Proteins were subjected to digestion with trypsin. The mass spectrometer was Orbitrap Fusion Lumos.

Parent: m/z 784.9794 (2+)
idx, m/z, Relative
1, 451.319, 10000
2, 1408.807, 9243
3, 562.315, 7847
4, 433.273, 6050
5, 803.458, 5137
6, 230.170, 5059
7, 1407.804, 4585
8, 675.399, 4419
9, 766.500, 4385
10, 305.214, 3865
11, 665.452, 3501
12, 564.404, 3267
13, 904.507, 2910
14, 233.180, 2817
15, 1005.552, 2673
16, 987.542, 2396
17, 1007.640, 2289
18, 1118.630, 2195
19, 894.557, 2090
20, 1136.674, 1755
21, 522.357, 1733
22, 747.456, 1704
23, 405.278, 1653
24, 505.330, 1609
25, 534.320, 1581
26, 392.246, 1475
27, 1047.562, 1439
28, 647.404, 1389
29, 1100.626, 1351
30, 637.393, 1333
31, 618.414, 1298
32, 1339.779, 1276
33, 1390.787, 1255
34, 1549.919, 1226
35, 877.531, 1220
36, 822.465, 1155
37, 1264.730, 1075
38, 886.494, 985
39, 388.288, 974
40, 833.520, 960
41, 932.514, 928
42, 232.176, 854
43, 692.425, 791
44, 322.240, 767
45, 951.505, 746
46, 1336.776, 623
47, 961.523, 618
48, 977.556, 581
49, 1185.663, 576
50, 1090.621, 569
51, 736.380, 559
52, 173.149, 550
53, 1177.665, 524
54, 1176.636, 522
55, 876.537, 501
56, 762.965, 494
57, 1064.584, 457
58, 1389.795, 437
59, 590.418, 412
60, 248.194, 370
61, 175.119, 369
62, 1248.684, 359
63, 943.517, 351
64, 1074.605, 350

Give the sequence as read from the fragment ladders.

Precursor (2+) at m/z 784.9794: neutral mass 1567.944 Da.

y series, C-terminal end first, starting from the mass of water plus a proton (19.018):
y1 451.319: +432.301 = K(+304.21)
y2 564.404: +113.085 = L/I
y3 665.452: +101.048 = T
y4 766.500: +101.048 = T
y5 894.557: +128.057 = Q
y6 1007.640: +113.083 = L/I
y7 1136.674: +129.034 = E
Last y ion to MH+: 432.28 = Q with the terminal +304.21

Reading from the N-terminal end, the b series starts at a proton (1.007):
b1 433.273: +432.266 = Q with the terminal +304.21
b2 562.315: +129.042 = E
b3 675.399: +113.084 = L/I
b4 803.458: +128.059 = Q
b5 904.507: +101.049 = T
b6 1005.552: +101.045 = T
b7 1118.630: +113.078 = L/I
Subtracting water and the last b ion from MH+: 432.31 = K(+304.21)

Matched to [+304.2071]-QELQTTLK[+304.2071], 1567.943 Da calc. Telling L from I takes more than these masses.

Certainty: 0.99
Identified fragments: tag ion = 305.214; a(1) = 405.278; b(1) = 433.273; y(1) = 451.319; a(2) = 534.320; b(2) = 562.315; y(2) = 564.404; a(3) = 647.404; y(3) = 665.452; b(3) = 675.399; y(4) = 766.500; b(4) = 803.458; y(5)-NH3 = 877.531; b(5)-H2O = 886.494; y(5) = 894.557; b(5) = 904.507; a(6) = 977.556; b(6)-H2O = 987.542; b(6) = 1005.552; y(6) = 1007.640; b(7)-H2O = 1100.626; b(7) = 1118.630; y(7) = 1136.674